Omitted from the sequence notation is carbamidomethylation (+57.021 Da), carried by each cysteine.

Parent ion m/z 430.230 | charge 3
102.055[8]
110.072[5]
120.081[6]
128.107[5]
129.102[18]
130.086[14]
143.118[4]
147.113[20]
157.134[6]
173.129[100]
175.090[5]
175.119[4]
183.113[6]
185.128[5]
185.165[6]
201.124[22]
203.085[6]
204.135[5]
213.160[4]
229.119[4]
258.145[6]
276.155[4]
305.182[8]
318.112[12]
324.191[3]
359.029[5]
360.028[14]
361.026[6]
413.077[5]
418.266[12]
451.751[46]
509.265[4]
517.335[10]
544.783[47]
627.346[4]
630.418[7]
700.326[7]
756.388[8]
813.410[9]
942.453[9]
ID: SIADIRDELEK (secure)
Mods: none | Calculated monoisotopic mass: 1287.6670 Da | Matched intensity: 65% | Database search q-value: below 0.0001 | From protein: Thymidylate kinase (tmk, Q0KBC0) | Location: 188-198 | Measured neutral mass: 1287.668 Da
Matched peaks:
y(1): 147.113
y(2): 276.155
y(7)++: 451.751
y(8)++: 509.265
y(9)++: 544.783
b(2): 201.124
y(1)-H2O: 129.102
y(1)-NH3: 130.086
y(2)-H2O: 258.145
b(2)-H2O: 183.113
a(2): 173.129
int IA-CO: 157.134
int IA: 185.128
int DI: 229.119
imm(E): 102.055

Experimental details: Sample species: Cupriavidus necator H16. Sample conditions: strain: H16 (DSM 428); genome: GCA_000009285.2; material: whole cells; setting: chemostat steady state; medium: minimal medium, ammonium limitation (fructose carbon source); dilution rate: 0.20 per hour. Proteins were cut into peptides with trypsin. Fragmentation by HCD; spectra measured on Q Exactive HF.